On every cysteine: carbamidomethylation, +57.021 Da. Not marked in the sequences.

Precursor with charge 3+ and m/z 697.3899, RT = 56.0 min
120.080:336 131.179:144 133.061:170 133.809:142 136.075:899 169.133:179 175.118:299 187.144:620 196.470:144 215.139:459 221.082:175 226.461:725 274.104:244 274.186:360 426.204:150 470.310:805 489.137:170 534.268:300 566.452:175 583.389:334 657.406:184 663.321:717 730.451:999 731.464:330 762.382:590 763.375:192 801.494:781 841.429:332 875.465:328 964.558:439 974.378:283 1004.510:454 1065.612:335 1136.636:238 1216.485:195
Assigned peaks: 730.45 y6 | 136.08 imm(Y) | 470.31 y4 | 801.49 y7 | 187.14 a2 | 215.14 b2 | 964.56 y8 | 274.19 y2 | 120.08 imm(F) | 1065.61 y9 | 583.39 y5 | 841.43 b8 | 175.12 y1 | 1136.64 y10
Sequences that fit:
#1 TLTDEAPLLATYAFLPVVR | 0.99
Mass error: +0.9 ppm; Intensity explained: 55%; Backbone bonds with an ion: 11 of 18; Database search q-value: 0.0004; Cleavage: one end was not made by the enzyme

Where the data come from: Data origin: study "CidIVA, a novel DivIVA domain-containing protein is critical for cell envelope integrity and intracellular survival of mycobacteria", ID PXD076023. FLAG immunoprecipitation from cell lysates; reduction with TCEP, alkylation with iodoacetamide, trypsin digestion 16 h at 37 °C, C18 cleanup; LC-MS/MS on Orbitrap, Proteome Discoverer results. Experimental condition: organism: Mycobacterium smegmatis; material: cell lysate immunoprecipitate; treatment: anti-FLAG pull-down; time: 12 h growth. Protein cleavage by trypsin. MS instrument: orbitrap | fragmentation: HCD.